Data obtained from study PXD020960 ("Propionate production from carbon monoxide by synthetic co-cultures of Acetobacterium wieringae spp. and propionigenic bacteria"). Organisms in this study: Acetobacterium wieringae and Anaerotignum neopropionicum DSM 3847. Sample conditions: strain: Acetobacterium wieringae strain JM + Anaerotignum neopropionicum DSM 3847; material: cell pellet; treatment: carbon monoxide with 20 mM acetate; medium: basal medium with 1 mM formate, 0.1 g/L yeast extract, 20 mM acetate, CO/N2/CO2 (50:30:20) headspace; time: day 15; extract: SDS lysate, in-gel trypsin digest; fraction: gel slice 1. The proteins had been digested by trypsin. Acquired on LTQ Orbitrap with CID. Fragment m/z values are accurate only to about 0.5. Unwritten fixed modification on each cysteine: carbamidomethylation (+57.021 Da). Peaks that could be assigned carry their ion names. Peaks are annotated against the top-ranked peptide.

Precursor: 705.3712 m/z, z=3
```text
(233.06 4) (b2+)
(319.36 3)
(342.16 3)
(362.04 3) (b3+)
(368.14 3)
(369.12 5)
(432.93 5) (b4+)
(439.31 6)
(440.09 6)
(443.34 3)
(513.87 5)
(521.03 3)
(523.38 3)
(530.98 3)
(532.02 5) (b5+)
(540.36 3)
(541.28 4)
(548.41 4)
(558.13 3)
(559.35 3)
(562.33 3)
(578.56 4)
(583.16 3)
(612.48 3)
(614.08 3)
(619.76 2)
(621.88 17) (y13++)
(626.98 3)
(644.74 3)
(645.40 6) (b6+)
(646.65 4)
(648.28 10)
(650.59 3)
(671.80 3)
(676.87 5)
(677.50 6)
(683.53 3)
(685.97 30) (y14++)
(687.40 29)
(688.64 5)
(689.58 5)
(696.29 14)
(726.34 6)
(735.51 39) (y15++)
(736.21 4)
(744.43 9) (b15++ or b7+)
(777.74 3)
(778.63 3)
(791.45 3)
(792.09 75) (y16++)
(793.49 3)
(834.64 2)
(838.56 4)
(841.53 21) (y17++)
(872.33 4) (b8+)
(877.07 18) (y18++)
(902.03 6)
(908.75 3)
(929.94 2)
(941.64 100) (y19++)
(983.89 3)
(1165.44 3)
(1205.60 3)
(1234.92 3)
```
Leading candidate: TMEAVLVQSADAISAARPGAR
Certainty: probable
Other possibilities: none
Elemental formula: C88H152N28O30S; Calculated monoisotopic mass: 2113.0950 Da; Precursor mass error: -1.5 ppm; Backbone bonds with an ion: 7 of 20; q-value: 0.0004; Protein: Ribonuclease Y (rny, A0A1F2PHB9); Protein's organism: Acetobacterium wieringae; Neutral mass: 2113.092 Da; Residues whose order the peaks leave open: T1-M2, S9-R21